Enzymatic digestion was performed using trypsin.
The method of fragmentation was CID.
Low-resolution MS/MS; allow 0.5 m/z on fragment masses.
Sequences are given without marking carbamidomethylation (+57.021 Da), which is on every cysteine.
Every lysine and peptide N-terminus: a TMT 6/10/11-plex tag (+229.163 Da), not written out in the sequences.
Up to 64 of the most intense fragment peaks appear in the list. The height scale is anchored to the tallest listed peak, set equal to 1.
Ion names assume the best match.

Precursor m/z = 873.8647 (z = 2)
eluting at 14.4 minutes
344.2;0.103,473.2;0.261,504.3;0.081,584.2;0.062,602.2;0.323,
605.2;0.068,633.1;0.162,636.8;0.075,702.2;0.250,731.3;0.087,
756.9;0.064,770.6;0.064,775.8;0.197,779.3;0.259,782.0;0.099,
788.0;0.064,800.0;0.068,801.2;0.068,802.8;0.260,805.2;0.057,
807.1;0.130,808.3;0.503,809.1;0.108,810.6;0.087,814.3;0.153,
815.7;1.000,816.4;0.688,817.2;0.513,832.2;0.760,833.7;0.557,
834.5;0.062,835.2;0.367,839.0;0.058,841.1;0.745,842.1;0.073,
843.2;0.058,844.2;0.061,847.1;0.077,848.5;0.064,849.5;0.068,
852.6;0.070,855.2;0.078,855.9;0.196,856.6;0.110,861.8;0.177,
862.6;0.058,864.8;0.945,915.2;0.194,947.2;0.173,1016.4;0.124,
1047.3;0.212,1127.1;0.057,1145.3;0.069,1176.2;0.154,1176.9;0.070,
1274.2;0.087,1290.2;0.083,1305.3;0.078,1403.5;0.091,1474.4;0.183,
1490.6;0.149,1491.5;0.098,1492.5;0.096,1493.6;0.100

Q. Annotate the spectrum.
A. 864.8 -> prec-H2O++, 832.2 -> y7, 602.2 -> y5, 473.2 -> y4, 702.2 -> b4-H3PO4, 1047.3 -> b7-H3PO4, 915.2 -> b5, 1474.4 -> b11-H3PO4, 947.2 -> y8, 633.1 -> b3, 1176.2 -> b8-H3PO4, 814.3 -> y7-H2O, 1016.4 -> y9-H3PO4, 344.2 -> b1, 782.0 -> b4-H2O, 1403.5 -> b10-H3PO4 or y11, 731.3 -> y6, 1274.2 -> b8, 1290.2 -> b9-H3PO4, 504.3 -> b2, 1305.3 -> y11-H3PO4, 800.0 -> b4, 605.2 -> a3, 584.2 -> y5-H2O, 1127.1 -> b7-H2O

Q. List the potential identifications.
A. NCES(+79.97)DTEENIAR
Conf.: high, 99%

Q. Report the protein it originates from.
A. Death-associated protein kinase 2 (Dapk2, Q8VDF3), residues 346 to 357.

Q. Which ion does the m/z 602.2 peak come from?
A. mz=602.2; ion=y5; description=the last 5 residues (ENIAR), charge 1+

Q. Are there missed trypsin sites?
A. No missed cleavages.